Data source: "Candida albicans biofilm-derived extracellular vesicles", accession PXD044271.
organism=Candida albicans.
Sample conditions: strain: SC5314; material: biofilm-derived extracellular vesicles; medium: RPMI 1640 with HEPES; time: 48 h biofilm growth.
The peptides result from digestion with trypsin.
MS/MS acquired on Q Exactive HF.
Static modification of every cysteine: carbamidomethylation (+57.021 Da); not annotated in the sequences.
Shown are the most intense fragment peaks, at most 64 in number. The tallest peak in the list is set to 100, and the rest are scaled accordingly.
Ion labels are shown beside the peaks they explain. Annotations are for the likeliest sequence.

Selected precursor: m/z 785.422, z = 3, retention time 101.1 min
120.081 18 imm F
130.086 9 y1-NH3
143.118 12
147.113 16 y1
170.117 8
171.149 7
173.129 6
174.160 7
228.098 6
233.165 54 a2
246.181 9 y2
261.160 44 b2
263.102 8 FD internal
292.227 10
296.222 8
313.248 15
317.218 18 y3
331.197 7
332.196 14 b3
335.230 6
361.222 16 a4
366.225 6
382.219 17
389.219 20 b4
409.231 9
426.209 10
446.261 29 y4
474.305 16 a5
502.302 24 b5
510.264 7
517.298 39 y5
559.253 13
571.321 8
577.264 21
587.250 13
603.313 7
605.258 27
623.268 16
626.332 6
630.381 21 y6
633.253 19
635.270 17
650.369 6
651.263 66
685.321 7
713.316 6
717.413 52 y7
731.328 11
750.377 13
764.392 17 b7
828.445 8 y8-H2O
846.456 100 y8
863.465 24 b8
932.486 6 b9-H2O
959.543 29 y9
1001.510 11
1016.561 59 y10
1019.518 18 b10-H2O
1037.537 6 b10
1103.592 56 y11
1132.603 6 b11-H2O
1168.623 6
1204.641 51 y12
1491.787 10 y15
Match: IFAGIFDVSSITSGIESLAEAVK
Reliability: confident, 99%
Modifications: none
Calculated mass: 2353.2417 Da
Explained intensity: 66%
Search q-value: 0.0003
Protein's organism: Candida albicans
Precursor neutral mass: 2353.244 Da
Residues whose order the peaks leave open: I1-F2, F6-D7